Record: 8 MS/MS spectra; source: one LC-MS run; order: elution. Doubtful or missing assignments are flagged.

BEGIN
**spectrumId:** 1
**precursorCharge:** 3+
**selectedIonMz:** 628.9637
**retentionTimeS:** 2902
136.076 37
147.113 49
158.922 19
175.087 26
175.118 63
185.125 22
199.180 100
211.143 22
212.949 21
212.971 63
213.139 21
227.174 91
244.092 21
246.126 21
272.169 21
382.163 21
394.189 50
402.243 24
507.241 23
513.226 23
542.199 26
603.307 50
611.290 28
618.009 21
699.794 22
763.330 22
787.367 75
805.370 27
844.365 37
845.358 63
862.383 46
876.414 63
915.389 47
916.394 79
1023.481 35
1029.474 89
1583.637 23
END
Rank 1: FKNEDEVFAW[Oxidation]NNEVK
Estimated probability: 40%
Not ruled out: none of these [60%]
What each peak is:
147.113 y1
603.307 y5
805.370 y6
876.414 y7
1023.481 y8
763.330 b6
382.163 b6^2
862.383 b7
787.367 y6-18
394.189 y6-18^2
844.365 b7-18
845.358 b7-17

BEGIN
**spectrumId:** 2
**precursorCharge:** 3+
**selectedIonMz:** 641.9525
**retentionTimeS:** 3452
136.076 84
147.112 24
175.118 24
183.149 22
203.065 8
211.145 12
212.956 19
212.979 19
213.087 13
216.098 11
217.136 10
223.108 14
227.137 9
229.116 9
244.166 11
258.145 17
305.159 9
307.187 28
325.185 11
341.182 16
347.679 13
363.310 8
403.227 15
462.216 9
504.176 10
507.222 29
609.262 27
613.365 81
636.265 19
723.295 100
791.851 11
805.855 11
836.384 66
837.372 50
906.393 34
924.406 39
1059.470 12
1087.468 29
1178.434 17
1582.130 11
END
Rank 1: SRYDSIDSYLSEC[Propionamide]GEK as its M+1 isotope
Estimated probability: 99%
Not ruled out: nothing close
PTMs: propionamide on C13; Elemental formula: C80H123N21O32S; Calculated mass: 1921.8364 Da
What each peak is:
147.112 y1
507.222 y4
636.265 y5
723.295 y6
836.384 y7
609.262 b5
837.372 b7
924.406 b8
1087.468 b9
258.145 y2-18
906.393 b8-18
1059.470 a9
203.065 internal-DS
229.116 internal-ID
136.076 Imm-Y

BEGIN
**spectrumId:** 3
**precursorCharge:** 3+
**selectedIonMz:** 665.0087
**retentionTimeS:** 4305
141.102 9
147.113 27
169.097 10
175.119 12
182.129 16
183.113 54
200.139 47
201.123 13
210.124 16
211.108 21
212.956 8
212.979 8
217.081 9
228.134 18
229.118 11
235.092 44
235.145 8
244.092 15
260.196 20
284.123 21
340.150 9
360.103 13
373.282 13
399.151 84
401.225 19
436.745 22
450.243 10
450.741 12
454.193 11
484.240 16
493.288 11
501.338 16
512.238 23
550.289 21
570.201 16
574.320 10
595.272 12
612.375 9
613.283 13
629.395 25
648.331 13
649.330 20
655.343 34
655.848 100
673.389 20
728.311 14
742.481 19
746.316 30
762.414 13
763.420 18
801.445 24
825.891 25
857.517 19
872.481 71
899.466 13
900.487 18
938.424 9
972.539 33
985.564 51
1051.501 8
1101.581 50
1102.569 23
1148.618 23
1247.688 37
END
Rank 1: KGSITSVQAIYVPADDLTD
Estimated probability: 90%
Not ruled out: nothing close
PTMs: none; Elemental formula: C87H141N21O32; Calculated mass: 1992.0052 Da
What each peak is:
235.092 y2
746.316 y7
574.320 b6
673.389 b7
801.445 b8
401.225 b8^2
872.481 b9
436.745 b9^2
985.564 b10
493.288 b10^2
1148.618 b11
1247.688 b12
217.081 y2-18
728.311 y7-18
169.097 b2-17
235.145 b5-18^2
284.123 internal-PAD
399.151 internal-PADD
613.283 internal-PADDLT

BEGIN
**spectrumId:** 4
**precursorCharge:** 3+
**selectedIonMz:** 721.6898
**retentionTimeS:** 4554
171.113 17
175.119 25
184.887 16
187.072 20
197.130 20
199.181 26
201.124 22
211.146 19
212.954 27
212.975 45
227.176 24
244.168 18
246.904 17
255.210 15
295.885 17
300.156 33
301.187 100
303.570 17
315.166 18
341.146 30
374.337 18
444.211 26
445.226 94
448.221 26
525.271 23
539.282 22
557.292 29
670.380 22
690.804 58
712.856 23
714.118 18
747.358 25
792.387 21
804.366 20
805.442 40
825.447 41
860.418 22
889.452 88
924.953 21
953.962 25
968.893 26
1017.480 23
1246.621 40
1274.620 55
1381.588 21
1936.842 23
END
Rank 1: SGLGELILPENEPGSSIM[Oxidation]PGK with a sodium ion in place of a proton (+21.982 Da); the site is not settled
Estimated probability: 40%
Not ruled out: none of these [60%]
What each peak is:
301.187 y3
448.221 y4
792.387 y8
889.452 y9
445.226 y9^2
690.804 y13^2
747.358 y14^2
860.418 y16^2
924.953 y17^2
315.166 b4
444.211 b5
557.292 b6
670.380 b7
1274.620 b12
825.447 y9-64
539.282 b6-18
1246.621 a12
171.113 internal-GL
187.072 internal-GE
199.181 internal-LI-28
201.124 internal-SI
227.176 internal-LI
300.156 internal-LGE
341.146 internal-NEP

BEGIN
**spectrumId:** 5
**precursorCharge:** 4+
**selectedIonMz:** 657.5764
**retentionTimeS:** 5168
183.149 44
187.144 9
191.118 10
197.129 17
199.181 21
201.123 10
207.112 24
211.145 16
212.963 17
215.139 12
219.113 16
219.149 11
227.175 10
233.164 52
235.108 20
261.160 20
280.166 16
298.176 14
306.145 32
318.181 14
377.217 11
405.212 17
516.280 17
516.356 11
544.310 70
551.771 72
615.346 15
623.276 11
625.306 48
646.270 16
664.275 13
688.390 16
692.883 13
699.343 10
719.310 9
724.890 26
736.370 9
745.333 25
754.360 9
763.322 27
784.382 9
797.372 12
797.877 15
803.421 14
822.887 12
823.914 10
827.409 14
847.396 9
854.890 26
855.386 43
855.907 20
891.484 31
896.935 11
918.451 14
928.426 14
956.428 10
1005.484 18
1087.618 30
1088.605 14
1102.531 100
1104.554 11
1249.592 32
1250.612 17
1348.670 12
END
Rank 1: GLGM[Oxidation]GMTVPISFAVFPSDDGDLQKK as its M+1 isotope
Estimated probability: 45%
Not ruled out: GLGMGM[Oxidation]TVPISFAVFPSDDGDLQKK as its M+1 isotope [45%]
Too few site-determining ions to place the modification firmly.
What each peak is (top candidate):
516.356 y4
688.390 y6
803.421 y7
918.451 y8
1005.484 y9
1102.531 y10
551.771 y10^2
1249.592 y11
625.306 y11^2
1348.670 y12
827.409 y15^2
664.275 b7
646.270 b7-18
699.343 b8-64
745.333 b8-18
280.166 internal-TVP-18
298.176 internal-TVP
306.145 internal-SFA
318.181 internal-FAV
405.212 internal-SFAV
516.280 internal-PISFA
615.346 internal-PISFAV

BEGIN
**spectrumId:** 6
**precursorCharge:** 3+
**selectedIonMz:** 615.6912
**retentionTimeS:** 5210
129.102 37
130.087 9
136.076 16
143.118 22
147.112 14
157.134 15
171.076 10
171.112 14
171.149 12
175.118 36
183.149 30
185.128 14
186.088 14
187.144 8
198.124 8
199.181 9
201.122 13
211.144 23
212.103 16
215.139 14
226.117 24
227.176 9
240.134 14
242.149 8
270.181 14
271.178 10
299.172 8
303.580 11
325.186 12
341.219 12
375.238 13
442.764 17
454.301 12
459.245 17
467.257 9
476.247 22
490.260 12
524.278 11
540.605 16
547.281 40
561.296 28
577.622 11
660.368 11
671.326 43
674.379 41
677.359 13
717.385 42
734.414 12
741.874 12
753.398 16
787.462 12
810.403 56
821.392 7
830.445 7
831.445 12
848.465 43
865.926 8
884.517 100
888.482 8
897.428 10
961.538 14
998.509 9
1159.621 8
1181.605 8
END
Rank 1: KE[Dehydrated]GGLGPLNIPLLADVTR
Estimated probability: 85%
Not ruled out: none of these [15%]
PTMs: dehydration on E2; Elemental formula: C83H141N23O24; Calculated mass: 1844.0520 Da
What each peak is:
175.118 y1
375.238 y3
490.260 y4
561.296 y5
674.379 y6
787.462 y7
884.517 y8
442.764 y8^2
240.134 b2
467.257 b5
524.278 b6
734.414 b8
848.465 b9
961.538 b10
717.385 b8-17
830.445 b9-18
831.445 b9-17
325.186 internal-PLN
341.219 internal-LNI

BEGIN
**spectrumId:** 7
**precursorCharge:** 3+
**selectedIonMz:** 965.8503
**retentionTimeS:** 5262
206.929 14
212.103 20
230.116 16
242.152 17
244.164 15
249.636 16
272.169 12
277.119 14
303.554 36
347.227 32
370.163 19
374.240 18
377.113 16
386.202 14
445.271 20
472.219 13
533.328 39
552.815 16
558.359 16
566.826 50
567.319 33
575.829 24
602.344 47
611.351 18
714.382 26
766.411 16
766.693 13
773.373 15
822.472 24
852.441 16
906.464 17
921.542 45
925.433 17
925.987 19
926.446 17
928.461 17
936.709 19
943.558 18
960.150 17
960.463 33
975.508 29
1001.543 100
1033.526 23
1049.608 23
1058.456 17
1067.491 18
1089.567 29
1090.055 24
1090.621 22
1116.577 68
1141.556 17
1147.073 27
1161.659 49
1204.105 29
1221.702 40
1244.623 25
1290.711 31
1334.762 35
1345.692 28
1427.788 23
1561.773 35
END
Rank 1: RPLIDQVVQTALSETQDPEE[Methyl]VSVTVK
Estimated probability: 20%
Not ruled out: RPLIDQVVQTALSETQDPE[Methyl]EVSVTVK [20%]; none of these [60%]
Too few site-determining ions to place the modification firmly.
What each peak is (top candidate):
347.227 y3
533.328 y5
1001.543 y9
1116.577 y10
1244.623 y11
1345.692 y12
1561.773 y14
822.472 b7
921.542 b8
1049.608 b9
575.829 b10^2
1221.702 b11
611.351 b11^2
1334.762 b12
566.826 b10-18^2
567.319 b10-17^2
602.344 b11-18^2

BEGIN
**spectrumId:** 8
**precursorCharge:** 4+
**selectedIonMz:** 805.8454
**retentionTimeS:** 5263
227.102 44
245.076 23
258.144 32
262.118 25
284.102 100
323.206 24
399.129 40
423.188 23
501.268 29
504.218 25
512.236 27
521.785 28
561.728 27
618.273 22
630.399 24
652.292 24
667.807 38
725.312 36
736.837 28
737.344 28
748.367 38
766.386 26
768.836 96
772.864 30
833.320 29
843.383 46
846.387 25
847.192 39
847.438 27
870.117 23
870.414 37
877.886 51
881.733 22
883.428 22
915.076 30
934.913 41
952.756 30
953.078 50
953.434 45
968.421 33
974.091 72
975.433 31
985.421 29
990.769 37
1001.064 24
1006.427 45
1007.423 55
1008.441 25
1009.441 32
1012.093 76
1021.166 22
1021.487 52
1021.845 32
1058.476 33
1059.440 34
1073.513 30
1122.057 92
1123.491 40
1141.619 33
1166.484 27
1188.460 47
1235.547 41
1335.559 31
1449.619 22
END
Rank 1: WNDYDRPEEFNFASDVLDHW[Dioxidation]TQM[Oxidation]EK
Estimated probability: 85%
Not ruled out: none of these [15%]
PTMs: dioxidation on W20 and oxidation on M23; Elemental formula: C142H194N36O49S; Calculated mass: 3219.3516 Da
What each peak is:
423.188 y3
652.292 y5
1007.423 y7
504.218 y7^2
561.728 y8^2
1235.547 y9
618.273 y9^2
667.807 y10^2
1449.619 y11
725.312 y11^2
768.836 y12^2
877.886 y14^2
934.913 y15^2
1008.441 y16^2
974.091 y23^3
1012.093 y24^3
1335.559 b21^2
258.144 y2-18
736.837 y12-64^2
284.102 b2-17
399.129 b3-17
833.320 b6-17
1188.460 b9-17
227.102 internal-PE
262.118 internal-FN
737.344 y12-64^2 13C

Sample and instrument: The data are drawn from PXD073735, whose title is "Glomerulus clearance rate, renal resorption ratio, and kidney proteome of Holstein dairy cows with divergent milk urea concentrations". organism=Bos taurus. Recorded for this sample: strain: German Holstein; material: kidney cortex and medulla; medium: total mixed ration, 15% crude protein. Proteins were proteolysed with trypsin. Instrument: Q Exactive HF.